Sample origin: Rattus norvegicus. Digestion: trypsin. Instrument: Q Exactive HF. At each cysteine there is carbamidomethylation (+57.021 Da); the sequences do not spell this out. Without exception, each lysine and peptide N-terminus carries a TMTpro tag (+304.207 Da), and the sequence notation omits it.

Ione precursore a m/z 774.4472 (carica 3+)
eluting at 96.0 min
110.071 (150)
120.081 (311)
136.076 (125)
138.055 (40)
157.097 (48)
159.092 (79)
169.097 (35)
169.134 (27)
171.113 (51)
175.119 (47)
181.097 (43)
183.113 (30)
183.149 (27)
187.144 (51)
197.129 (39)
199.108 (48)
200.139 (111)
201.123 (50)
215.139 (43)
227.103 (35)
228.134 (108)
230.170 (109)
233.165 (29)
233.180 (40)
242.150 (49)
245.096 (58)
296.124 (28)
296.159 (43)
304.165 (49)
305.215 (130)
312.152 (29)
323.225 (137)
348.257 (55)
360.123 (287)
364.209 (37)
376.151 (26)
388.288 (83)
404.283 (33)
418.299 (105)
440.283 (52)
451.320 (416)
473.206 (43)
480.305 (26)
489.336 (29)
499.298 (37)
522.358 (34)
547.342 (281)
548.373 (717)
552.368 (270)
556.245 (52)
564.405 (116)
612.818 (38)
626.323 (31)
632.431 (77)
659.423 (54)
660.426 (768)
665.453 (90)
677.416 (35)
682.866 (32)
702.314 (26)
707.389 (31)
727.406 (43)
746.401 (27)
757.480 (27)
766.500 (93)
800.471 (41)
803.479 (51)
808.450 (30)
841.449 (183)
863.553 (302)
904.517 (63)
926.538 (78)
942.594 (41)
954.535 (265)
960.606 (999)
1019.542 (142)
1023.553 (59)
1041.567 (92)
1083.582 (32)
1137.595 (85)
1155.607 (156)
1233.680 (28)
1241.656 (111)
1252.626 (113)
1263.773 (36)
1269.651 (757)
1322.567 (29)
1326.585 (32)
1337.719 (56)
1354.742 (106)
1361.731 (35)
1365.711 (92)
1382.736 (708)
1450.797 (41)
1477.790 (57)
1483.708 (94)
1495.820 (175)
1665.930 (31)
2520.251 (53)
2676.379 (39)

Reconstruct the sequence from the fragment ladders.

The 3+ precursor at m/z 774.4472 corresponds to a neutral mass of 2320.320 Da.

y ions read from the C-terminal end; the starting point is water plus a proton (19.018):
y1 451.320: +432.302 = K(+304.21)
y2 552.368: +101.048 = T
y3 665.453: +113.085 = L/I
y4 766.500: +101.047 = T
y5 863.553: +97.053 = P
y6 960.606: +97.053 = P
Going from the last y ion to the whole peptide (MH+): 1360.72 = a gap of unknown composition

b series, N-terminal residue first, counted from a proton (1.007):
b1 418.299: +417.292 = L/I with the terminal +304.21
b2 547.342: +129.043 = E
b3 660.426: +113.084 = L/I
b4 757.480: +97.054 = P
b5 904.517: +147.037 = M(+15.99)
b6 1019.542: +115.025 = D
b8 1233.680: +214.138 = maybe L/I + T; order not shown
b9 1361.731: +128.051 = Q

Partial sequence: LELPM[Oxidation]D[214.138]QPPTLTK. L is written for L/I.

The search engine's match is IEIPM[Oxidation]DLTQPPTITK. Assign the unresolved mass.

LT accounts for the 214.138 gap (calc. 214.132).
Total: 2320.321 Da calculated, 2320.320 Da from the precursor.

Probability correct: 98%
Marked peaks: internal-PPT (296.16) | whole tag (305.22) | internal-PM[Oxidation]D (360.12) | internal-M[Oxidation]DL (376.15) | b1 (418.30) | y1 (451.32) | internal-IPM[Oxidation]D (473.21) | b2 (547.34) | y2 (552.37) | a3 (632.43) | b3 (660.43) | y3 (665.45) | internal-PM[Oxidation]DLTQ (702.31) | b4 (757.48) | y4 (766.50) | y5 (863.55) | b5 (904.52) | y6-H2O (942.59) | y6 (960.61) | b6 (1019.54) | b8 (1233.68) | b9 (1361.73)